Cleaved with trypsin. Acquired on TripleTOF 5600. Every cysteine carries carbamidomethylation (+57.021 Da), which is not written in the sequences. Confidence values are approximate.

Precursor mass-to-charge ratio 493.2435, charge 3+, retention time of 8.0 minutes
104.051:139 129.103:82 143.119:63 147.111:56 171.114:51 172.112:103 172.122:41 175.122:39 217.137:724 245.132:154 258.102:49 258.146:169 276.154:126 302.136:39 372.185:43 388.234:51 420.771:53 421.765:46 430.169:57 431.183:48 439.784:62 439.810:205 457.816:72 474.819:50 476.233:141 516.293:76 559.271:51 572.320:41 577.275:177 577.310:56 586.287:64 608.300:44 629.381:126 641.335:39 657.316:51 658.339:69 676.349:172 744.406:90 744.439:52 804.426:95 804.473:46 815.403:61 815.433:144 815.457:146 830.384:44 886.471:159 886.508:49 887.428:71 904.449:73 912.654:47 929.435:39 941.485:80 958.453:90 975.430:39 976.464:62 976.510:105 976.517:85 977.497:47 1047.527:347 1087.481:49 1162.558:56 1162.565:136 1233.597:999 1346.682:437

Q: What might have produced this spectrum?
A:
1. MIADAGDKVTAEEK (99%)

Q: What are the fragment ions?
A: 147.111 = y1 +K, 276.154 = y2 +E, 476.233 = y4 +AE, 577.275 = y5 +T, 676.349 = y6 +V, 1047.527 = y10, 1162.558 = y11 +D, 1233.597 = y12 +A, 1346.682 = y13 +I, 245.132 = b2 +MI, 129.103 = y1-H2O, 258.146 = y2-H2O, 559.271 = y5-H2O, 658.339 = y6-H2O, 608.300 = y12-H2O++, 217.137 = a2, 302.136 = int TAE, 372.185 = int AGDK, 104.051 = imm. M

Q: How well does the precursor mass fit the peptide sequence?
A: Using the theoretical m/z of 493.2449, one obtains an error of -2.9 ppm.

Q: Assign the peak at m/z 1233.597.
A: The peak at m/z 1233.597 comes from y12, that is, the last 12 residues (ADAGDKVTAEEK), charge 1+.

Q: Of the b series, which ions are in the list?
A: b2.

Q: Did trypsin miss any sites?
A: 1 in total, after K8.